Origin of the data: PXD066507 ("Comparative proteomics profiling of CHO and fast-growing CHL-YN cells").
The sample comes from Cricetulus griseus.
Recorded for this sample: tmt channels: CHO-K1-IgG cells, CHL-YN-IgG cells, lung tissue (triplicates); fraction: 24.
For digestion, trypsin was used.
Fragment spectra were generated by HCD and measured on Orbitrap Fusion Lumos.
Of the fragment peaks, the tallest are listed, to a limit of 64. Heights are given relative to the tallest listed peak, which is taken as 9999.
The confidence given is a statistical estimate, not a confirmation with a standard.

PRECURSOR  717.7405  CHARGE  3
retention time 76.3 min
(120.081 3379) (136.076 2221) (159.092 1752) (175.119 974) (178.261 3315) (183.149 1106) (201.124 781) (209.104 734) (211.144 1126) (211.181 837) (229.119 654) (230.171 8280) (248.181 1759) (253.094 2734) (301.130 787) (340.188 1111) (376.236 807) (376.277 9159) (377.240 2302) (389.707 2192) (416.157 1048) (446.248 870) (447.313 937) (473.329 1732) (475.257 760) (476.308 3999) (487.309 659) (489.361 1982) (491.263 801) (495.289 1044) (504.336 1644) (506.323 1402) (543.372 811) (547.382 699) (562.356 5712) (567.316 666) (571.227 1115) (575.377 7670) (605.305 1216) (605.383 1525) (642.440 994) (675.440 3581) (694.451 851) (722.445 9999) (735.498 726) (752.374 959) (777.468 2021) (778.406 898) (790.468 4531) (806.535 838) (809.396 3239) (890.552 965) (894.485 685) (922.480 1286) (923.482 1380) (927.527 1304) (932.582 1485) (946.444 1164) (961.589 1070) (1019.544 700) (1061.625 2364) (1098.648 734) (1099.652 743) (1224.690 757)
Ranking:
  (+229.16)-FVVFPIEYHDIWK(+229.16), 0.99
Molecular formula: C102[13C]8H157N19[15N]2O23 | Theoretical neutral mass: 2150.1970 Da | Precursor error: +1.2 ppm | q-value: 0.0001 | Source protein: Ribonucleoside-diphosphate reductase subunit M2 (Rrm2, G3I2K8) | Organism: Cricetulus griseus | Neutral mass: 2150.200 Da | Stretches of unproven order: P5-I6
Identified fragments:
(120.081 3379) [imm. F] (136.076 2221) [imm. Y] (159.092 1752) [imm. W] (175.119 974) [none] (178.261 3315) [none] (183.149 1106) [internal PI-CO] (201.124 781) [internal DI-CO] (209.104 734) [none] (211.144 1126) [internal PI] (211.181 837) [none] (229.119 654) [internal DI] (230.171 8280) [intact tag] (248.181 1759) [none] (253.094 2734) [internal HD] (301.130 787) [internal YH] (340.188 1111) [internal PIE] (376.236 807) [none] (376.277 9159) [y1] (377.240 2302) [b1] (389.707 2192) [none] (416.157 1048) [internal YHD] (446.248 870) [none] (447.313 937) [none] (473.329 1732) [none] (475.257 760) [none] (476.308 3999) [b2] (487.309 659) [none] (489.361 1982) [none] (491.263 801) [none] (495.289 1044) [none] (504.336 1644) [none] (506.323 1402) [none] (543.372 811) [none] (547.382 699) [a3] (562.356 5712) [y2] (567.316 666) [none] (571.227 1115) [none] (575.377 7670) [b3] (605.305 1216) [none] (605.383 1525) [none] (642.440 994) [none] (675.440 3581) [y3] (694.451 851) [a4] (722.445 9999) [b4] (735.498 726) [none] (752.374 959) [none] (777.468 2021) [none] (778.406 898) [none] (790.468 4531) [y4] (806.535 838) [none] (809.396 3239) [none] (890.552 965) [none] (894.485 685) [none] (922.480 1286) [none] (923.482 1380) [none] (927.527 1304) [y5] (932.582 1485) [b6] (946.444 1164) [none] (961.589 1070) [none] (1019.544 700) [none] (1061.625 2364) [b7] (1098.648 734) [none] (1099.652 743) [none] (1224.690 757) [b8]